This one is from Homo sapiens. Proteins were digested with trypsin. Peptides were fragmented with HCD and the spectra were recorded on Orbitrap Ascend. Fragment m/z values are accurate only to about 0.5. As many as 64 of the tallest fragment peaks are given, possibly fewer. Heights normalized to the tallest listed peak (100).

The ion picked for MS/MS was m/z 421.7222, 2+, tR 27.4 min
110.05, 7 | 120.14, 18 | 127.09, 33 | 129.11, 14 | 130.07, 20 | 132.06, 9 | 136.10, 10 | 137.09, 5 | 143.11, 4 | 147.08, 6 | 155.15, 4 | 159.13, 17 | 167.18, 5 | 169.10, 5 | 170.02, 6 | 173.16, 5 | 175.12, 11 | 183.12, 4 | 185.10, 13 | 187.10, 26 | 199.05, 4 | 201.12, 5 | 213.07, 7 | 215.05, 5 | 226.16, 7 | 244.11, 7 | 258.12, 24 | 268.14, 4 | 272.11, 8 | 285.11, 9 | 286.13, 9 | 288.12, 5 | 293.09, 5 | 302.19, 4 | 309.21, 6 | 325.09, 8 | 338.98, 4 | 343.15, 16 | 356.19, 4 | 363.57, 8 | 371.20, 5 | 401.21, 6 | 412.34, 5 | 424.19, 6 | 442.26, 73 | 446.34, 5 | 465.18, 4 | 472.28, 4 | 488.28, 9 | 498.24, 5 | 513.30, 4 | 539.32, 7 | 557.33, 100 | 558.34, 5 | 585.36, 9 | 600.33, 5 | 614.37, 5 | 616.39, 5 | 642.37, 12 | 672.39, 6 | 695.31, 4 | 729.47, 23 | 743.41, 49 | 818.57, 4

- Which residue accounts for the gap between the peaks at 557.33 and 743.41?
  The spacing comes out at 186.08. That corresponds to tryptophan (W), residue mass 186.08.

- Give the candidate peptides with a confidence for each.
  VWDVGTR[+10.0083], probability 99%

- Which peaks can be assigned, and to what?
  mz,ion
159.13,Imm-W
167.18,y1-H2O
185.10,y1
258.12,a2
286.13,y2 or b2
325.09,y3-H2O
343.15,y3
401.21,b3
424.19,y4-H2O
442.26,y4
472.28,a4
557.33,y5
558.34,y5 13C
743.41,y6

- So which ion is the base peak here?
  The ion observed at m/z 557.33 is y5. It represents the last 5 residues (DVGTR), charge 1+.

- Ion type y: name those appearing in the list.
  y1, y3, y4, y5 and y6.

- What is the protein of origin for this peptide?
  Superkiller complex protein 8 (SKIC8, Q9GZS3), residues 258 to 264.

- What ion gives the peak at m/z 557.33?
  You are looking at y5 at m/z 557.33, which corresponds to the last 5 residues (DVGTR), charge 1+.